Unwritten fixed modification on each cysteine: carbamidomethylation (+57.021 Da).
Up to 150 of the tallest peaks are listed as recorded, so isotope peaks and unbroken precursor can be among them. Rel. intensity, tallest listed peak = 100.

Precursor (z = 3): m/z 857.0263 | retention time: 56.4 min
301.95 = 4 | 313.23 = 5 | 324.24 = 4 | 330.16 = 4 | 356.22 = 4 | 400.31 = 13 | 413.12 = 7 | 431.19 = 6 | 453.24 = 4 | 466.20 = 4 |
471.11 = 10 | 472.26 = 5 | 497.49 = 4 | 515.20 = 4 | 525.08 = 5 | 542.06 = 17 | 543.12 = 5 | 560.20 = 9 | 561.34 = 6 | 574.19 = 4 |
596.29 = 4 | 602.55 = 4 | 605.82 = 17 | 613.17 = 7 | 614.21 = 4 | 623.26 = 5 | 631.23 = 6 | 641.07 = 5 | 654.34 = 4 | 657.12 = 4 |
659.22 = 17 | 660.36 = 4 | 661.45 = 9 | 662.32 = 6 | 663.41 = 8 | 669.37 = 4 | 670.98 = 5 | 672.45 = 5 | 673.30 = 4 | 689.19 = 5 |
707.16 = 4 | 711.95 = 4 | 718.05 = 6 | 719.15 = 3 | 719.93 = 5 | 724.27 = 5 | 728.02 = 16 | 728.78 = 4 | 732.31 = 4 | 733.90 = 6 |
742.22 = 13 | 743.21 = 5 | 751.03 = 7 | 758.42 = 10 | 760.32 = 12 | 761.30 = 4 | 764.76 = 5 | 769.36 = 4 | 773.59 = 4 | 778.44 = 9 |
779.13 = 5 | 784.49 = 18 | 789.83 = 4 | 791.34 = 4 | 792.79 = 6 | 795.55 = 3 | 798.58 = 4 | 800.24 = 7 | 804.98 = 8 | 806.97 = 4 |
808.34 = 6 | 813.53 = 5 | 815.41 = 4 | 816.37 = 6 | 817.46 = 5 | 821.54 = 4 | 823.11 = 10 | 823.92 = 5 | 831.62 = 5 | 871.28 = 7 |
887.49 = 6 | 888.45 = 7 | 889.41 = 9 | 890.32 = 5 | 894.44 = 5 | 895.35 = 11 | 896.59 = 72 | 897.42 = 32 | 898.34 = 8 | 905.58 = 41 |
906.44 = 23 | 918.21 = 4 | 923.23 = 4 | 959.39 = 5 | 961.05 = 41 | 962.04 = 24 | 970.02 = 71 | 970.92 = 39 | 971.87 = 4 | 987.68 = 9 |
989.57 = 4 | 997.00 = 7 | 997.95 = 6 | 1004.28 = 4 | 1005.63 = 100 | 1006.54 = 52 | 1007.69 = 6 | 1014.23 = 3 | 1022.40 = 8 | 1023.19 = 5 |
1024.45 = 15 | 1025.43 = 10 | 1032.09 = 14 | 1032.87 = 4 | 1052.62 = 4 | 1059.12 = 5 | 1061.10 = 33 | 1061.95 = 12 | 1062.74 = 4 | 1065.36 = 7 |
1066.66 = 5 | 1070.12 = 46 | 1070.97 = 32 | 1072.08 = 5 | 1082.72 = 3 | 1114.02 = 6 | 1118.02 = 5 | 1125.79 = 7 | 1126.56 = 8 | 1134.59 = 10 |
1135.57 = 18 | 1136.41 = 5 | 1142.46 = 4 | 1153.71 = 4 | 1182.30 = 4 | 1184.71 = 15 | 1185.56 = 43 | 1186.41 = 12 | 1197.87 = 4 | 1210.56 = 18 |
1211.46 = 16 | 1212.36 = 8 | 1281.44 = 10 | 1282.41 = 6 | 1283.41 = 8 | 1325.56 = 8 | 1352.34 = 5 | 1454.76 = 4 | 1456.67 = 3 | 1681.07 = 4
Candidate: AETEEAEEPEEDGEEHVCVSASK[Label:13C(6)15N(2)]
Est. probability: 99%
Calculated monoisotopic mass: 2568.0537 Da
Matched intensity: 46%
Bond coverage: 16 of 22
Measured neutral mass: 2568.057 Da
Stretches of unproven order: A1-E2, P9-E10, G13-E14, C18-V19, A21-K23
Explained peaks: 301.95 b3, 313.23 y3, 400.31 y4, 431.19 b4, 542.06 b5-H2O, 543.12 b5-H2O+i, 560.20 b5, 605.82 y11^2, 631.23 b6, 659.22 y6, 660.36 y6+i, 663.41 y12^2, 728.02 y13^2, 742.22 b7-H2O, 743.21 b7-H2O+i, 758.42 y7, 760.32 b7, 761.30 b7+i, 889.41 b8, 890.32 b8+i, 895.35 y8, 896.59 y16-H2O^2, 905.58 y16^2, 961.05 y17-H2O^2, 970.02 y17^2, 1005.63 y18^2, 1024.45 y9, 1025.43 y9+i, 1061.10 y19-H2O^2, 1070.12 y19^2, 1134.59 y20^2, 1135.57 y10-H2O, 1136.41 y10-H2O+i, 1184.71 y21^2, 1210.56 y11, 1211.46 y11+i, 1325.56 y12

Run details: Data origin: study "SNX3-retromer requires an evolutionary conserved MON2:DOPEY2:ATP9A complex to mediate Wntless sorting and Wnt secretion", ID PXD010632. Sample: Homo sapiens. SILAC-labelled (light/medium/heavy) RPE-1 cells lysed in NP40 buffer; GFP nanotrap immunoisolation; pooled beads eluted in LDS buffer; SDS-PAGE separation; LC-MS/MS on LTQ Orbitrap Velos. Experimental condition: strain: RPE-1; material: cell lysate; extract: GFP nanotrap immunoprecipitation; silac channels: GFP (light), GFP-SNX3 (medium), GFP-SNX12 (heavy). The protease used was trypsin. Acquisition: CID on LTQ Orbitrap Velos. Fragment masses are of low resolution, good to about 0.5 m/z.